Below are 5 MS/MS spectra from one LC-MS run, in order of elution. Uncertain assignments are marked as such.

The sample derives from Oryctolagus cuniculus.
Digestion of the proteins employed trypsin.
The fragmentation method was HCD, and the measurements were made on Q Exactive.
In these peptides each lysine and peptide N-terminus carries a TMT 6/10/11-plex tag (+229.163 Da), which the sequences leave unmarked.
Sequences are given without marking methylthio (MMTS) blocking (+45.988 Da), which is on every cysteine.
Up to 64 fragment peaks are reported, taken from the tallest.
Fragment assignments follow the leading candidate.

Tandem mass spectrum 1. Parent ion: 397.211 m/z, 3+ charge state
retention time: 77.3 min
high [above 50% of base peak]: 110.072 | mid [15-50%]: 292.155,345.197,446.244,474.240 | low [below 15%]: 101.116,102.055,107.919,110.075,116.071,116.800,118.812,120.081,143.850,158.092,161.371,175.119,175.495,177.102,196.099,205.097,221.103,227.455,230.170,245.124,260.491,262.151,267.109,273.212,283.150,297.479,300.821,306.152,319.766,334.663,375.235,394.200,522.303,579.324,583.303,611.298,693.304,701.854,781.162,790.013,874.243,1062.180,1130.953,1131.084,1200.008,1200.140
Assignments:
  175.119 y1 +R
  262.151 y2 +S
  375.235 y3 +I
  522.303 y4 +F
  579.324 y5 +G
  345.197 b1 +D
  474.240 b2 +E
  611.298 b3 +H
  306.152 b3^2
  334.663 b4^2 +G
  158.092 y1-NH3
  245.124 y2-NH3
  446.244 a2
  583.303 a3
  177.102 int(GF-CO)
  205.097 int(GF)
  267.109 int(EH)
  102.055 immonium E
  110.072 immonium H
  120.081 immonium F
  230.170 intact tag
Hits:
  DEHGFISR | very strong, 99%
Theoretical neutral mass: 1188.6090 Da
Cleavages seen: 7 of 7
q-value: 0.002

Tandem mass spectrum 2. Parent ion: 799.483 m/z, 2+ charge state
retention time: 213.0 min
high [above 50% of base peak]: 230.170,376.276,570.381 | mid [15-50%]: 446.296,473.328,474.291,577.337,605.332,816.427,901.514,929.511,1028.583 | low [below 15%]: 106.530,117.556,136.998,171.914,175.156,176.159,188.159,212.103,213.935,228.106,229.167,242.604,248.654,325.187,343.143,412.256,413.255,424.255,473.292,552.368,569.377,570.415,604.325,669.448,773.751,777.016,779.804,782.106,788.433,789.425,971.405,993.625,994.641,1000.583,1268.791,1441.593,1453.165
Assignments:
  376.276 y1 +K
  473.328 y2 +P
  570.381 y3 +P
  669.448 y4 +V
  993.625 y7 +PNL
  474.291 b2 +PF
  605.332 b3 +M
  816.427 b5 +PN
  929.511 b6 +L
  1028.583 b7 +V
  552.368 y3-H2O
  446.296 a2
  577.337 a3
  788.433 a5
  901.514 a6
  1000.583 a7
  212.103 int(PN)
  325.187 int(PNL)
  343.143 int(MPN)
  424.255 int(PNLV)
  230.170 intact tag
Hits:
  PFMPNLVPPK | very strong, 99%
Theoretical neutral mass: 1596.9468 Da
Cleavages seen: 7 of 9
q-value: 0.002

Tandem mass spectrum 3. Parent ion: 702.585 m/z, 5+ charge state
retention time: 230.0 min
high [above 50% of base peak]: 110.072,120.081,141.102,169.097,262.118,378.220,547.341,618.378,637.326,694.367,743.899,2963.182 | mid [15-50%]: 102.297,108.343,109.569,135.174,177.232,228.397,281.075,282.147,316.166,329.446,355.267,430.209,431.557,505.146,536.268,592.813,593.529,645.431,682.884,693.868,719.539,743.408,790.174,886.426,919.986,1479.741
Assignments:
  547.341 y3 +GNK
  618.378 y4 +A
  378.220 y5^2 +H
  536.268 y9^2
  592.813 y10^2 +I
  637.326 b10^2
  693.868 b11^2 +L
  743.408 b12^2 +V
  316.166 int(PAF)
  430.209 int(PAFN)
  110.072 immonium H
  120.081 immonium F
  694.367 b11^2+i
Hits:
  HIADLAGNHDLVLPVPAFNVIN(deam)GGSHAGNK isolated at M+2 | moderate, 80%
  HIADLAGNHDLVLPVPAFN(deam)VINGGSHAGNK isolated at M+2 | very weak, 5%

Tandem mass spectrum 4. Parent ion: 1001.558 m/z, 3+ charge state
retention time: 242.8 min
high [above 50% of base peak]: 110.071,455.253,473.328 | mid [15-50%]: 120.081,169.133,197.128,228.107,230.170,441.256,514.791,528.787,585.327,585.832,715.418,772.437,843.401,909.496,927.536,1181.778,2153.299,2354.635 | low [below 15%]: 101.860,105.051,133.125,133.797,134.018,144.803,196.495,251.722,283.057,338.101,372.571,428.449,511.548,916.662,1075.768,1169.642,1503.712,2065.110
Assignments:
  473.328 y2 +PK
  927.536 y6
  715.418 b5
  772.437 b6 +G
  909.496 b7 +H
  455.253 b7^2
  528.787 b8^2 +F
  1169.642 b9 +I
  585.327 b9^2
  169.133 int(PV-CO)
  197.128 int(PV)
  110.071 immonium H
  120.081 immonium F
  230.170 intact tag
  585.832 b9^2+i
Hits:
  VALSDGHFIPVLGFGTYAPEEVPK isolated at M+1 | strong, 90%
Theoretical neutral mass: 3000.6366 Da
Cleavages seen: 7 of 23
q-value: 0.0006

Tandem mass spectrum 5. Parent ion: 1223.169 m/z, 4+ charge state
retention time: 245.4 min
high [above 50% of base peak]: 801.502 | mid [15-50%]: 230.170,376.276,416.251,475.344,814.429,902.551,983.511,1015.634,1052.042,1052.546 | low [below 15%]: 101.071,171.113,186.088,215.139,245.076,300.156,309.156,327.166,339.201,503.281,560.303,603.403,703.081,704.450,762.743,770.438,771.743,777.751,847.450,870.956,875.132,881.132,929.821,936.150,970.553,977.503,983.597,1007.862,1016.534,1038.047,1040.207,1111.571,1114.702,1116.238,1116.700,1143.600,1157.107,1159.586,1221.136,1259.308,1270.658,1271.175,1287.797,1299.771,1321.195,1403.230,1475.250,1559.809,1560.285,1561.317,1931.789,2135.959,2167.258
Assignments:
  376.276 y1 +K
  475.344 y2 +V
  603.403 y3 +Q
  704.450 y4 +T
  801.502 y5 +P
  902.551 y6 +T
  1015.634 y7 +L
  1114.702 y8 +V
  1299.771 y10 +GQ
  416.251 b1 +W
  503.281 b2 +S
  560.303 b3 +G
  770.438 b5 +PL
  970.553 b7 +SL
  870.956 b13^2
  983.511 b15^2 +PQ
  1052.042 b16^2 +H
  1157.107 b18^2 +PL
  771.743 b18^3
  1221.136 b19^2 +Q
  814.429 b19^3
  847.450 b20^3 +V
  1321.195 b21^2 +T
  881.132 b21^3
  1016.534 b25^3
  1559.809 b26^2 +A
  1040.207 b26^3
  1116.238 b28^3 +LD
  171.113 int(VA)
  186.088 int(GQ)
  215.139 int(LT)
  245.076 int(DE)
  300.156 int(ALD)
  309.156 int(PTQ-H2O)
  327.166 int(PTQ)
  339.201 int(PLQ)
  101.071 immonium Q
  230.170 intact tag
  1052.546 b16^2+i
Hits:
  WSGPLSLQEVEERPQHPLQVTYSGVALDELGQVLTPTQVK isolated at M+2 | very strong, 99%
Theoretical neutral mass: 4886.6224 Da
Cleavages seen: 24 of 39
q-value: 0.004